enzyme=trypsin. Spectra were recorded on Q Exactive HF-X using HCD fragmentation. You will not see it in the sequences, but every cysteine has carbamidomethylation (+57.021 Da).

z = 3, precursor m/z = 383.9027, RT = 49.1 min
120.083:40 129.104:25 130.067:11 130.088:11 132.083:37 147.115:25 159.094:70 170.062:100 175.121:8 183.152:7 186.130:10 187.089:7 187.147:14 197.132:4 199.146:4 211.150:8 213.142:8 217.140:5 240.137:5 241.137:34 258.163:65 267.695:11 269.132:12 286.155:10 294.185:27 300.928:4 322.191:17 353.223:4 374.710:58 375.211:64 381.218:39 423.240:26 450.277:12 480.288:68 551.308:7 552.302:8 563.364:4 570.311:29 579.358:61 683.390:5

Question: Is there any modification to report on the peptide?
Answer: The answer is no.

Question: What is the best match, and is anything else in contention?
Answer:
* QKPILFTFR | 99%

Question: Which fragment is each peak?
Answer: 120.083 (immonium F); 570.311 (y4); 423.240 (y3); 322.191 (y2); 450.277 (b4-NH3); 175.121 (y1); 552.302 (y4-H2O); 683.390 (y5); 240.137 (b2-NH3); 563.364 (b5-NH3)

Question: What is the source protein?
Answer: 3-dehydroquinate dehydratase (aroD, A0AAW9JTN6, Carnobacterium maltaromaticum), residues 74 to 82.

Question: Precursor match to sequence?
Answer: The mass error is +13.6 ppm, as the calculated m/z is 383.8975.

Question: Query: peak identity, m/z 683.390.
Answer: The ion y5 gives the peak at m/z 683.390; it corresponds to the last 5 residues (LFTFR), charge 1+.

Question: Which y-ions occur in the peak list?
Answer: y1, y2, y3, y4 and y5.